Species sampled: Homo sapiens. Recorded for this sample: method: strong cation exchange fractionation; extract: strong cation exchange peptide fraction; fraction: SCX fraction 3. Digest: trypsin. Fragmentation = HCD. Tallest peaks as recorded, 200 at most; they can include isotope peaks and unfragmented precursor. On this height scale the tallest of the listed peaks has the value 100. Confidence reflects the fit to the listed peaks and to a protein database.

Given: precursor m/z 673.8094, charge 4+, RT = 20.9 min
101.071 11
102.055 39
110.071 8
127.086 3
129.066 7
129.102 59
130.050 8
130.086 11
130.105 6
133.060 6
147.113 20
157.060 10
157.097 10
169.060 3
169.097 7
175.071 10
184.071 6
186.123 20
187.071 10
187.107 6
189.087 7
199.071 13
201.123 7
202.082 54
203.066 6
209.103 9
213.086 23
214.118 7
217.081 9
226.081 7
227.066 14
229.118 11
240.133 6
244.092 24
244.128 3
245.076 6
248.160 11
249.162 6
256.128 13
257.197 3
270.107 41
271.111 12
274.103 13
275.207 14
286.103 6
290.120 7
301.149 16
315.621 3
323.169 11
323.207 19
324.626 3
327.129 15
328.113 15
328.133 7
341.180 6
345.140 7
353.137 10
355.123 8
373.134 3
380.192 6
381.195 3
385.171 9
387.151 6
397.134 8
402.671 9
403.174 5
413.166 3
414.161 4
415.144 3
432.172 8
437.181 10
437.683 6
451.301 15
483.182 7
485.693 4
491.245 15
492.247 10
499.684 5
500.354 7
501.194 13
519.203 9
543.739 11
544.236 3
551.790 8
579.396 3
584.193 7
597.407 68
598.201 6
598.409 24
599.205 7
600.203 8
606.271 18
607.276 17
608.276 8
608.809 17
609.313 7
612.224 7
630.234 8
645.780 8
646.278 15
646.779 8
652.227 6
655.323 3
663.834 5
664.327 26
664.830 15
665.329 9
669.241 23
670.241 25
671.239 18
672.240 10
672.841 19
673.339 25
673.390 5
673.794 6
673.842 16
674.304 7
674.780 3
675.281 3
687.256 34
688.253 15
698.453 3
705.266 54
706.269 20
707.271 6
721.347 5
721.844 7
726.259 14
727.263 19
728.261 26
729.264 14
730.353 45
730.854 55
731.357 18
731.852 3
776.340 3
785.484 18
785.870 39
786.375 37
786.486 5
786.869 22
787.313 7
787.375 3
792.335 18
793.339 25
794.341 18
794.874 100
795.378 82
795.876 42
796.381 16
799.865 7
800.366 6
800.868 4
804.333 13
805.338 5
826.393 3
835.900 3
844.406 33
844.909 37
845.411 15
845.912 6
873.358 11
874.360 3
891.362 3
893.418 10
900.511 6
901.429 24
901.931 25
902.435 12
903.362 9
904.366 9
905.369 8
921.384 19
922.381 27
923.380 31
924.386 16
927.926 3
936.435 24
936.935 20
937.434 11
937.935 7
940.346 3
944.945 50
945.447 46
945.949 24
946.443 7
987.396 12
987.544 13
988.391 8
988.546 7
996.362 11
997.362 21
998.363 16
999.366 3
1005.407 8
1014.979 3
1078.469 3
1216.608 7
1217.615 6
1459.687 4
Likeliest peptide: QDTSSEGVSNVEDQNDSDSTPPKKK, probability 0.99
Formula: C107H174N32O49
Protein: Zinc finger E-box-binding homeobox 1 (ZEB1, P37275)
Residues: 871-895
Protein's organism: Homo sapiens
Order not fixed by the main ion series: Q1-D2, E6-G7, D13-Q14, P22-K23
Annotated peaks: 147.113 [y1]; 275.207 [y2]; 500.354 [y4]; 597.407 [y5]; 698.453 [y6]; 785.484 [y7]; 900.511 [y8]; 987.544 [y9]; 551.790 [y10^2+]; 1216.608 [y11]; 608.809 [y11^2+]; 1459.687 [y13]; 730.353 [y13^2+]; 794.874 [y14^2+]; 844.406 [y15^2+]; 901.429 [y16^2+]; 944.945 [y17^2+]; 244.092 [b2]; 345.140 [b3]; 432.172 [b4]; 519.203 [b5]; 705.266 [b7]; 804.333 [b8]; 891.362 [b9]; 1005.407 [b10]; 129.102 [y1-H2O]; 130.086 [y1-NH3]; 257.197 [y2-H2O]; 663.834 [y12-H2O^2+]; 664.327 [y12-NH3^2+]; 721.347 [y13-H2O^2+]; 721.844 [y13-NH3^2+]; 785.870 [y14-H2O^2+]; 835.900 [y15-NH3^2+]; 936.435 [y17-NH3^2+]; 226.081 [b2-H2O]; 227.066 [b2-NH3]; 327.129 [b3-H2O]; 328.113 [b3-NH3]; 414.161 [b4-H2O]; 415.144 [b4-NH3]; 501.194 [b5-H2O]; 630.234 [b6-H2O]; 687.256 [b7-H2O]; 787.313 [b8-NH3]; 873.358 [b9-H2O]; 987.396 [b10-H2O]; 101.071 [a1]; 776.340 [a8]; 157.060 [int SS-H2O]; 157.097 [int GV]; 169.060 [int EG-H2O]; 169.097 [int VS-H2O]; 175.071 [int SS]; 184.071 [int SN-H2O]; 186.123 [int NV-CO]; 187.071 [int EG]; 187.107 [int VS]; 189.087 [int TS]; 199.071 [int DT-H2O]; 201.123 [int VE-CO]; 202.082 [int SN]; 203.066 [int DS]; 214.118 [int NV]; 217.081 [int DT]; 229.118 [int VE]; 244.128 [int GVS]; 245.076 [int ED]; 274.103 [int SEG]; 301.149 [int VSN]; 323.207 [int PPK]; 355.123 [int EDQ-H2O]; 373.134 [int EDQ]; 451.301 [int PPKK]; 102.055 [Imm-E]; 130.105 [y1-H2O iso1]; 328.133 [b3-H2O iso1]; 598.409 [y5 iso1]; 609.313 [y11^2+ iso1]; 664.830 [y12-NH3^2+ iso1]; 665.329 [y12-NH3^2+ iso2]; 706.269 [b7 iso1]; 707.271 [b7 iso2]; 730.854 [y13^2+ iso1]; 731.357 [y13^2+ iso2]; 731.852 [y13^2+ iso3]; 786.375 [y14-H2O^2+ iso1]; 786.486 [y7 iso1]; 795.378 [y14^2+ iso1]; 795.876 [y14^2+ iso2]; 796.381 [y14^2+ iso3]; 805.338 [b8 iso1]; 844.909 [y15^2+ iso1]; 845.411 [y15^2+ iso2]; 845.912 [y15^2+ iso3]; 874.360 [b9-H2O iso1]; 901.931 [y16^2+ iso1]; 902.435 [y16^2+ iso2]; 936.935 [y17-NH3^2+ iso1]; 937.434 [y17-NH3^2+ iso2]; 937.935 [y17-NH3^2+ iso3]; 945.447 [y17^2+ iso1]; 945.949 [y17^2+ iso2]; 946.443 [y17^2+ iso3]; 988.391 [b10-H2O iso1]; 988.546 [y9 iso1]; 1217.615 [y11 iso1]